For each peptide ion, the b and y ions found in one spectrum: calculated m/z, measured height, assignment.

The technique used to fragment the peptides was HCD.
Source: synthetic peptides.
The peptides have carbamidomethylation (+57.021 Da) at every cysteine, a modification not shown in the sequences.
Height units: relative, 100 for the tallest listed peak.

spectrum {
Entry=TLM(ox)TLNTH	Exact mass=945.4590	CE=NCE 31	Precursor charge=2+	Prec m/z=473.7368
peak 156.0768 76 "y1"
peak 215.1390 55 "b2"
peak 257.1244 34 "y2"
peak 366.6709 22 "y6^2"
peak 371.1674 34 "y3"
peak 484.2514 47 "y4"
peak 585.2991 68 "y5"
peak 732.3345 100 "y6"
}

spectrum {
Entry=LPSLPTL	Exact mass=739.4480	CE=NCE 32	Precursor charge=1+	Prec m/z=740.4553
peak 211.1441 17 "b2"
peak 233.1496 13 "y2"
peak 298.1761 70 "b3"
peak 330.2024 100 "y3"
peak 411.2602 28 "b4"
peak 443.2864 10 "y4"
peak 508.3130 2 "b5"
peak 609.3607 4 "b6"
peak 627.3712 13 "y6"
}

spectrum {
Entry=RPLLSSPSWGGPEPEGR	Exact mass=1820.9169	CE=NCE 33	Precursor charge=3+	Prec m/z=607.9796
peak 175.1190 6 "y1"
peak 229.6215 5 "y4^2"
peak 232.1404 16 "y2"
peak 342.6692 22 "y6^2"
peak 361.1830 3 "y3"
peak 367.2452 2 "b3"
peak 371.1799 6 "y7^2"
peak 458.2358 84 "y4"
peak 480.3293 8 "b4"
peak 567.3613 6 "b5"
peak 584.7727 2 "y11^2"
peak 587.2784 10 "y5"
peak 654.3933 39 "b6"
peak 684.3311 48 "y6"
peak 741.3526 36 "y7"
peak 798.3741 100 "y8"
peak 838.4781 57 "b8"
peak 984.4534 13 "y9"
peak 1024.5575 6 "b9"
peak 1071.4854 7 "y10"
peak 1081.5789 13 "b10"
peak 1138.6003 17 "b11"
}

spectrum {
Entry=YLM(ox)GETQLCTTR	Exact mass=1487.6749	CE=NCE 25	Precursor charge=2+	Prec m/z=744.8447
peak 175.1190 7 "y1"
peak 276.1666 9 "y2"
peak 277.1547 31 "b2"
peak 377.2143 18 "y3"
peak 424.1901 44 "b3"
peak 481.2115 5 "b4"
peak 537.2449 42 "y4"
peak 606.7710 100 "y10^2"
peak 610.2542 18 "b5"
peak 650.3290 31 "y5"
peak 663.3130 27 "y11^2"
peak 711.3018 5 "b6"
peak 778.3876 25 "y6"
peak 839.3604 6 "b7"
peak 879.4353 62 "y7"
peak 952.4445 7 "b8"
peak 1008.4778 14 "y8"
peak 1065.4994 96 "y9"
peak 1112.4751 3 "b9"
peak 1212.5348 40 "y10"
peak 1213.5228 21 "b10"
}

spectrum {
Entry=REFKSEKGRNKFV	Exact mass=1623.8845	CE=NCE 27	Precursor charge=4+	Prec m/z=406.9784
peak 118.0863 24 "y1"
peak 265.1547 14 "y2"
peak 281.1608 5 "b4^2"
peak 286.1510 62 "b2"
peak 324.6768 10 "b5^2"
peak 355.5331 24 "y9^3"
peak 360.7112 5 "y6^2"
peak 389.1981 5 "b6^2"
peak 398.2314 5 "y10^3"
peak 424.7587 19 "y7^2"
peak 433.2194 52 "b3"
peak 447.2542 38 "y11^3"
peak 453.2456 14 "b7^2"
peak 454.2530 62 "b11^3"
peak 489.2800 14 "y8^2"
peak 503.2758 90 "b12^3"
peak 532.7960 100 "y9^2"
peak 561.3143 33 "b4"
peak 596.8435 10 "y10^2"
peak 680.8759 10 "b11^2"
peak 720.4152 5 "y6"
peak 777.3890 5 "b6"
}

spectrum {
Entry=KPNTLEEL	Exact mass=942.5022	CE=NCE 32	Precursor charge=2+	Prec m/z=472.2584
peak 132.1019 100 "y1"
peak 226.1550 11 "b2"
peak 261.1445 5 "y2"
peak 277.6685 2 "b5^2"
peak 340.1979 7 "b3"
peak 441.2456 24 "b4"
peak 554.3297 47 "b5"
peak 683.3723 83 "b6"
peak 812.4149 58 "b7"
}

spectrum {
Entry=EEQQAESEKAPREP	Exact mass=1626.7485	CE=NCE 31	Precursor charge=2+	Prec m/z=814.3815
peak 259.0925 9 "b2"
peak 387.1510 18 "b3"
peak 401.2143 7 "y3"
peak 498.2671 100 "y4"
peak 515.2096 15 "b4"
peak 569.3042 63 "y5"
peak 586.2467 14 "b5"
peak 621.3097 15 "y11^2"
peak 685.3389 32 "y12^2"
peak 692.3286 7 "b12^2"
peak 697.3992 34 "y6"
peak 715.2893 6 "b6"
peak 749.8602 8 "y13^2"
peak 756.8499 14 "b13^2"
peak 826.4418 18 "y7"
peak 913.4738 53 "y8"
peak 1042.5164 56 "y9"
peak 1113.5535 67 "y10"
peak 1130.4960 27 "b10"
peak 1241.6121 29 "y11"
}

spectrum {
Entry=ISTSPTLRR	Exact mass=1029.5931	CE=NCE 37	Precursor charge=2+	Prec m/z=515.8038
peak 175.1190 100 "y1"
peak 201.1234 66 "b2"
peak 302.1711 1 "b3"
peak 321.7059 37 "y5^2"
peak 365.2219 24 "y6^2"
peak 415.7458 35 "y7^2"
peak 444.3041 3 "y3"
peak 459.2618 65 "y8^2"
peak 545.3518 4 "y4"
peak 642.4045 32 "y5"
peak 729.4366 13 "y6"
peak 830.4843 15 "y7"
peak 856.4887 10 "b8"
peak 917.5163 18 "y8"
}

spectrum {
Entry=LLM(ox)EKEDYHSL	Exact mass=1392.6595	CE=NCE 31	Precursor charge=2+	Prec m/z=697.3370
peak 110.0706 100 "imm(H)"
peak 219.1339 33 "y2"
peak 227.1754 63 "b2"
peak 356.1928 43 "y3"
peak 374.2108 33 "b3"
peak 519.2562 31 "y4"
peak 584.2530 66 "y9^2"
peak 588.2737 39 "b9^2"
peak 631.7897 67 "b10^2"
peak 634.2831 16 "y5"
peak 640.7950 56 "y10^2"
peak 763.3257 41 "y6"
peak 875.4179 47 "b7"
peak 891.4207 46 "y7"
peak 1020.4633 43 "y8"
peak 1038.4812 37 "b8"
peak 1167.4987 34 "y9"
}

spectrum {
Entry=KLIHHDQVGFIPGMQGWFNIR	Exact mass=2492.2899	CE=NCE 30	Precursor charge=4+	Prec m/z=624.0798
peak 175.1190 11 "y1"
peak 288.2030 6 "y2"
peak 368.2005 4 "y5^2"
peak 402.2459 14 "y3"
peak 436.7405 3 "b7^2"
peak 486.2747 7 "b8^2"
peak 514.7855 17 "b9^2"
peak 549.3143 58 "y4"
peak 588.3196 76 "b10^2"
peak 603.2979 15 "y10^2"
peak 644.8617 100 "b11^2"
peak 721.8988 52 "b13^2"
peak 735.3937 27 "y5"
peak 787.4190 13 "b14^2"
peak 792.4152 97 "y6"
peak 851.4483 3 "b15^2"
peak 879.9590 15 "b16^2"
peak 920.4737 31 "y7"
peak 971.5421 3 "b8"
peak 1028.5636 2 "b9"
peak 1108.5356 8 "y9"
peak 1175.6320 15 "b10"
peak 1288.7161 18 "b11"
}

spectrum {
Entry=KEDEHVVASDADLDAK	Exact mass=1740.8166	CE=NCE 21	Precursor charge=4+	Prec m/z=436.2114
peak 147.1128 6 "y1"
peak 218.1499 21 "y2"
peak 223.6341 8 "y4^2"
peak 281.1476 7 "y5^2"
peak 316.6661 5 "y6^2"
peak 320.1403 1 "b5^2"
peak 333.1768 32 "y3"
peak 369.6745 6 "b6^2"
peak 373.1718 4 "b3"
peak 419.2087 13 "b7^2"
peak 446.2609 36 "y4"
peak 454.7273 19 "b8^2"
peak 498.2433 15 "b9^2"
peak 555.7567 100 "b10^2"
peak 561.2878 48 "y5"
peak 591.2753 29 "b11^2"
peak 632.3250 9 "y6"
peak 639.2733 3 "b5"
peak 648.7888 32 "b12^2"
peak 738.3417 7 "b6"
peak 747.3519 2 "y7"
peak 837.4101 4 "b7"
peak 908.4472 2 "b8"
}